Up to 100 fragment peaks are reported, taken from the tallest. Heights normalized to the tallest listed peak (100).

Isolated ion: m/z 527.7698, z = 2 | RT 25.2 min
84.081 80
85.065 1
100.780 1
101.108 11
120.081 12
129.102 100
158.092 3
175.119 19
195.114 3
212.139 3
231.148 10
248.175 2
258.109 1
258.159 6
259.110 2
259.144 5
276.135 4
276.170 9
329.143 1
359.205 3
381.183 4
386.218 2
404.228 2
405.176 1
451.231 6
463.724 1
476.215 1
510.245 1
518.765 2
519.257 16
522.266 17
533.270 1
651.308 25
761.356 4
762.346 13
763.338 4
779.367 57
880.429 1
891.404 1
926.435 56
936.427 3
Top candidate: KFQEAFER, secure, 99%
Modified residues: none; Molecular formula: C48H71N13O14; Precursor mass error: +0.7 ppm; Intensity explained: 73%; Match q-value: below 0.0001; Neutral mass: 1053.525 Da
Fragment matches: immonium K-NH3 (84.081), a1 (101.108), immonium F (120.081), y1-NH3 (158.092), y1 (175.119), a2 (248.175), QE internal (258.109), b2-H2O (258.159), b2-NH3 (259.144), FQ internal (276.135), b2 (276.170), QEA internal (329.143), y6-H2O(2+) (381.183), b3-H2O (386.218), b3 (404.228), FQE internal (405.176), y3 (451.231), y7(2+) (463.724), FQEA internal (476.215), parent-H2O(2+) (518.765), parent-NH3(2+) (519.257), y4 (522.266), b4 (533.270), y5 (651.308), y6-H2O (761.356), y6-NH3 (762.346), y6 (779.367), y7 (926.435)

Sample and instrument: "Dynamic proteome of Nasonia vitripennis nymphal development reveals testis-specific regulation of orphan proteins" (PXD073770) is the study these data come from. Organism of origin: Nasonia vitripennis. Digestion protease: trypsin. The mass spectrometer was Q Exactive HF.